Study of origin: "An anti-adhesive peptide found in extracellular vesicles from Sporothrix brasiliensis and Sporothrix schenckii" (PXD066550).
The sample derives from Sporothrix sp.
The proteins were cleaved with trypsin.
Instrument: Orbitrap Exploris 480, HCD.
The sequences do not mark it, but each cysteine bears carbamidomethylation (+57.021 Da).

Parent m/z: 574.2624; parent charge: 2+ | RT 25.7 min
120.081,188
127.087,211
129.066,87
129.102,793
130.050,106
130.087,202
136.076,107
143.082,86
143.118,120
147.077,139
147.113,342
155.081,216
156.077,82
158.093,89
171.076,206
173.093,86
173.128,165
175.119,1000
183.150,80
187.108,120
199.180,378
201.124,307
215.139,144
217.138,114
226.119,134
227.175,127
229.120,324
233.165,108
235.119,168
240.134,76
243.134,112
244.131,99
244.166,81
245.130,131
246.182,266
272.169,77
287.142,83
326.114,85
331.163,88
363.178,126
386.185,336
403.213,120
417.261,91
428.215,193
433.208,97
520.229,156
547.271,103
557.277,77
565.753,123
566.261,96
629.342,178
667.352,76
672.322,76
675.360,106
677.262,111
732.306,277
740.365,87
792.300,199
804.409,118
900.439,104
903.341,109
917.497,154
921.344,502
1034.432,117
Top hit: LLEDEDEER (prob. 0.99)
Modifications: none; Precursor error: +5.4 ppm; Matched intensity: 25%; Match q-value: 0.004; Neutral mass: 1146.510 Da; Cleavage: one end was not made by the enzyme
Peak assignments: y1-17 158.093, y1 175.119, a2 199.180, b2 227.175, y3 433.208, prec-17^2+ 565.753, y6 792.300, y7-18 903.341, y7 921.344, y8 1034.432